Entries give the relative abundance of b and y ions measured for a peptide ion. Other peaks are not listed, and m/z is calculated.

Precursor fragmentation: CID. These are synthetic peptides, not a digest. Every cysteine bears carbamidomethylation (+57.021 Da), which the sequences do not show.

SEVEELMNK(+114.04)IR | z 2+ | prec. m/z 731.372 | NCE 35
• picco 217.082: 8 b2
• picco 288.203: 22 y2
• picco 316.150: 13 b3
• picco 388.216: 1 y5++
• picco 445.193: 17 b4
• picco 509.279: 6 y7++
• picco 530.341: 29 y3
• picco 574.235: 37 b5
• picco 587.774: 7 b9++
• picco 623.335: 45 y9++
• picco 644.384: 89 y4
• picco 687.320: 49 b6
• picco 775.424: 100 y5
• picco 818.360: 28 b7
• picco 888.508: 63 y6
• picco 932.403: 16 b8
• picco 1017.551: 34 y7
• picco 1146.594: 26 y8
• picco 1174.541: 21 b9
• picco 1245.662: 7 y9
• picco 1287.625: 36 b10

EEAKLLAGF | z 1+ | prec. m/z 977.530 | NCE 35
• picco 294.145: 1 y3
• picco 330.130: 4 b3
• picco 407.229: 4 y4
• picco 458.225: 9 b4
• picco 520.313: 4 y5
• picco 571.309: 32 b5
• picco 648.408: 18 y6
• picco 684.393: 62 b6
• picco 719.445: 46 y7
• picco 755.430: 100 b7
• picco 812.451: 93 b8
• picco 848.488: 4 y8

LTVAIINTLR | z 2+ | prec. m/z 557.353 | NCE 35
• picco 175.119: 4 y1
• picco 215.139: 10 b2
• picco 288.203: 13 y2
• picco 314.207: 4 b3
• picco 365.235: 2 y6++
• picco 385.245: 34 b4
• picco 389.251: 10 y3
• picco 450.287: 35 y8++
• picco 498.329: 50 b5
• picco 500.811: 6 y9++
• picco 503.294: 52 y4
• picco 611.413: 23 b6
• picco 616.378: 100 y5
• picco 725.456: 6 b7
• picco 729.462: 59 y6
• picco 800.499: 51 y7
• picco 826.503: 9 b8
• picco 899.567: 45 y8
• picco 939.587: 10 b9
• picco 1000.615: 3 y9

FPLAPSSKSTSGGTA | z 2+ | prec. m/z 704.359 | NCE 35
• picco 245.128: 3 b2
• picco 358.213: 7 b3
• picco 429.250: 26 b4
• picco 490.238: 7 y11++
• picco 525.757: 1 y12++
• picco 526.302: 2 b5
• picco 580.257: 2 y7
• picco 582.299: 1 y13++
• picco 609.312: 4 b13++
• picco 613.334: 3 b6
• picco 630.825: 14 y14++
• picco 659.836: 33 b14++
• picco 795.384: 3 y9
• picco 828.461: 3 b8
• picco 882.416: 4 y10
• picco 915.493: 1 b9
• picco 979.469: 100 y11
• picco 1016.541: 3 b10
• picco 1050.506: 17 y12
• picco 1103.573: 3 b11
• picco 1163.590: 7 y13
• picco 1217.616: 2 b13

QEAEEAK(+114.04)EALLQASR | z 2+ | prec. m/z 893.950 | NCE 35
• picco 258.108: 1 b2
• picco 262.151: 8 y2
• picco 329.146: 2 b3
• picco 333.188: 31 y3
• picco 444.251: 7 y8++
• picco 458.188: 2 b4
• picco 461.247: 75 y4
• picco 565.320: 2 y9++
• picco 574.331: 98 y5
• picco 587.231: 3 b5
• picco 600.838: 11 y10++
• picco 658.268: 5 b6
• picco 665.360: 14 y11++
• picco 687.415: 52 y6
• picco 729.881: 5 y12++
• picco 758.452: 64 y7
• picco 765.400: 27 y13++
• picco 806.894: 1 b14++
• picco 829.921: 100 y14++
• picco 887.495: 46 y8
• picco 900.406: 1 b7
• picco 1029.448: 8 b8
• picco 1100.485: 8 b9
• picco 1129.632: 44 y9
• picco 1200.670: 33 y10
• picco 1213.570: 16 b10
• picco 1326.654: 16 b11
• picco 1329.712: 15 y11
• picco 1454.712: 9 b12
• picco 1458.755: 5 y12
• picco 1525.749: 5 b13
• picco 1529.792: 6 y13
• picco 1612.781: 3 b14

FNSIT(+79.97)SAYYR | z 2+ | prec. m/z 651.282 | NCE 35
• picco 262.119: 39 b2
• picco 330.161: 1 y5++
• picco 338.182: 34 y2
• picco 349.151: 15 b3
• picco 420.668: 1 y6++
• picco 462.235: 14 b4
• picco 477.210: 3 y7++
• picco 501.246: 66 y3
• picco 520.726: 13 y8++
• picco 572.283: 40 y4
• picco 577.748: 16 y9++
• picco 643.249: 100 b5
• picco 659.315: 47 y5
• picco 730.281: 3 b6
• picco 801.318: 5 b7
• picco 840.329: 58 y6
• picco 953.413: 18 y7
• picco 964.381: 3 b8
• picco 1040.445: 67 y8
• picco 1127.444: 4 b9
• picco 1154.488: 2 y9

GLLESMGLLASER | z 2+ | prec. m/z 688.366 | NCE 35
• picco 284.197: 6 b3
• picco 304.162: 11 y2
• picco 373.214: 5 y7++
• picco 391.194: 57 y3
• picco 413.239: 16 b4
• picco 438.734: 1 y8++
• picco 462.231: 80 y4
• picco 482.250: 7 y9++
• picco 500.271: 33 b5
• picco 546.771: 5 y10++
• picco 575.315: 67 y5
• picco 603.313: 54 y11++
• picco 631.312: 38 b6
• picco 659.855: 100 y12++
• picco 745.420: 78 y7
• picco 801.417: 28 b8
• picco 876.461: 28 y8
• picco 914.502: 40 b9
• picco 963.493: 54 y9
• picco 985.539: 45 b10
• picco 1072.571: 9 b11
• picco 1092.535: 20 y10
• picco 1201.613: 2 b12
• picco 1205.620: 4 y11

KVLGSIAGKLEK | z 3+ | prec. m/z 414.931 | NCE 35
• picco 147.113: 5 y1
• picco 228.171: 2 b2
• picco 243.158: 2 b5++
• picco 276.155: 4 y2
• picco 287.682: 7 y5++
• picco 323.200: 27 y6++
• picco 379.742: 4 y7++
• picco 389.239: 5 y3
• picco 423.258: 2 y8++
• picco 451.769: 22 y9++
• picco 484.319: 4 b10++
• picco 485.308: 13 b5
• picco 508.311: 89 y10++
• picco 517.334: 2 y4
• picco 548.840: 11 b11++
• picco 557.845: 100 y11++
• picco 574.356: 29 y5
• picco 598.392: 16 b6
• picco 645.393: 27 y6
• picco 669.429: 2 b7
• picco 902.531: 4 y9

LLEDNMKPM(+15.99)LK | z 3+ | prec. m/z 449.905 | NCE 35
• picco 227.175: 8 b2
• picco 439.235: 1 y7++
• picco 496.749: 5 y8++
• picco 504.285: 1 y4
• picco 561.270: 100 y9++
• picco 617.812: 20 y10++

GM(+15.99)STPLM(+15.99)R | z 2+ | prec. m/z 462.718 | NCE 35
• picco 175.119: 3 y1
• picco 205.064: 35 b2
• picco 266.649: 3 y4++
• picco 292.096: 14 b3
• picco 393.144: 24 b4
• picco 434.207: 16 y7++
• picco 435.238: 16 y3
• picco 532.291: 100 y4
• picco 633.339: 30 y5
• picco 720.371: 89 y6

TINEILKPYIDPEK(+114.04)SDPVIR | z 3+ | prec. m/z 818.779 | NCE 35
• picco 329.182: 1 b3
• picco 458.225: 4 b4
• picco 464.764: 6 y7++
• picco 484.324: 41 y4
• picco 536.805: 2 b9++
• picco 571.309: 5 b5
• picco 577.812: 100 y9++
• picco 599.351: 5 y5
• picco 635.325: 9 y10++
• picco 650.861: 1 b11++
• picco 684.393: 5 b6
• picco 686.383: 18 y6
• picco 691.867: 2 y11++
• picco 699.387: 1 b12++
• picco 773.399: 2 y12++
• picco 821.925: 2 y13++
• picco 884.978: 1 b14++
• picco 885.973: 12 y14++
• picco 928.521: 9 y7
• picco 942.515: 10 y15++
• picco 986.007: 16 b16++
• picco 999.057: 4 y16++
• picco 1057.564: 3 y8
• picco 1063.578: 6 y17++
• picco 1072.604: 2 b9
• picco 1084.068: 1 b18++
• picco 1120.600: 22 y18++
• picco 1140.610: 2 b19++
• picco 1154.616: 9 y9
• picco 1185.688: 5 b10
• picco 1269.643: 2 y10
• picco 1300.715: 28 b11
• picco 1526.810: 2 b13
• picco 1642.844: 1 y13

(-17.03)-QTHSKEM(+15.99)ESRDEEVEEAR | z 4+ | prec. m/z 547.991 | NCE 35
• picco 175.119: 4 y1
• picco 246.156: 46 y2
• picco 283.140: 1 b5++
• picco 302.158: 3 y5++
• picco 347.661: 4 b6++
• picco 350.146: 12 b3
• picco 375.199: 21 y3
• picco 405.180: 2 b10+++
• picco 421.179: 1 b7++
• picco 437.178: 7 b4
• picco 443.523: 10 b11+++
• picco 450.204: 1 y11+++
• picco 486.537: 19 b12+++
• picco 488.715: 2 y8++
• picco 499.216: 4 y12+++
• picco 504.241: 48 y4
• picco 529.551: 36 b13+++
• picco 562.574: 21 b14+++
• picco 565.273: 3 b5
• picco 566.765: 3 y9++
• picco 584.928: 22 y14+++
• picco 603.310: 14 y5
• picco 605.588: 27 b15+++
• picco 607.267: 1 b10++
• picco 610.281: 11 y10++
• picco 613.939: 100 y15+++
• picco 648.602: 35 b16+++
• picco 659.625: 11 y16+++
• picco 664.780: 4 b11++
• picco 674.802: 16 y11++
• picco 694.315: 1 b6
• picco 729.302: 6 b12++
• picco 732.352: 5 y6
• picco 748.320: 11 y12++
• picco 793.823: 67 b13++
• picco 812.841: 13 y13++
• picco 843.357: 34 b14++
• picco 861.395: 3 y7
• picco 876.889: 4 y14++
• picco 907.879: 23 b15++
• picco 920.405: 1 y15++
• picco 972.400: 2 b16++